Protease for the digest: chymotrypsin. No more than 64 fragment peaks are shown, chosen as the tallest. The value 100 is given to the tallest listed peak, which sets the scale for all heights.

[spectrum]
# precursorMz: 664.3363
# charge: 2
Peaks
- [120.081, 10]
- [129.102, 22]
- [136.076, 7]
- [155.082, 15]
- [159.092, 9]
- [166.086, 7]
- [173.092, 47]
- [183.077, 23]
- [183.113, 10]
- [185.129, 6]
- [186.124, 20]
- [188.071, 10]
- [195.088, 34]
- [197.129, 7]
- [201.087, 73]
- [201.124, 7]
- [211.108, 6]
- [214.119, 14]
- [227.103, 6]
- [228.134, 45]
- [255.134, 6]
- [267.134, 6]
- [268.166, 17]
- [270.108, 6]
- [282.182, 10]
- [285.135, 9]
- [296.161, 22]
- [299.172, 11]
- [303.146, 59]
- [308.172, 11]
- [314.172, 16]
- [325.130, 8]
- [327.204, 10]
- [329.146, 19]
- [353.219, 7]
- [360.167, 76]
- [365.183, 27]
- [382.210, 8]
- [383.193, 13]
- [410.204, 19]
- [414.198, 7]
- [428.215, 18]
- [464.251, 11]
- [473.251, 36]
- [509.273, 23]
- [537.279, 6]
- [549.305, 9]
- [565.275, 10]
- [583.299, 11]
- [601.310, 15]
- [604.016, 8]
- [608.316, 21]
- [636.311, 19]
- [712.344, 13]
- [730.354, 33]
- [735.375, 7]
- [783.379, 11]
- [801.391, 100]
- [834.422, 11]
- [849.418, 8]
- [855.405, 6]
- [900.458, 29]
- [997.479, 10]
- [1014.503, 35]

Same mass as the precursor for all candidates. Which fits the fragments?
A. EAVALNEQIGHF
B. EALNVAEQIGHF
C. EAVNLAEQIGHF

Answer: B
The matched b and y ions number 8 for A, 12 for B and 10 for C.

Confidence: 0.99
Identified fragments:
- imm. F, 120.08
- y1, 166.09
- a2, 173.09
- b2-H2O, 183.08
- internal AL, 185.13
- internal NV-CO, 186.12
- internal GH, 195.09
- b2, 201.09
- internal NV, 214.12
- internal LN, 228.13
- y2-H2O, 285.14
- b3-H2O, 296.16
- internal ALN, 299.17
- y2, 303.15
- internal IGH, 308.17
- b3, 314.17
- internal LNV, 327.20
- internal AEQ, 329.15
- y3, 360.17
- b4-H2O, 410.20
- internal NVAE, 414.20
- b4, 428.22
- y4, 473.25
- b5-H2O, 509.27
- y5, 601.31
- y6-H2O, 712.34
- y6, 730.35
- y7-H2O, 783.38
- y7, 801.39
- y8, 900.46
- y9-NH3, 997.48
- y9, 1014.50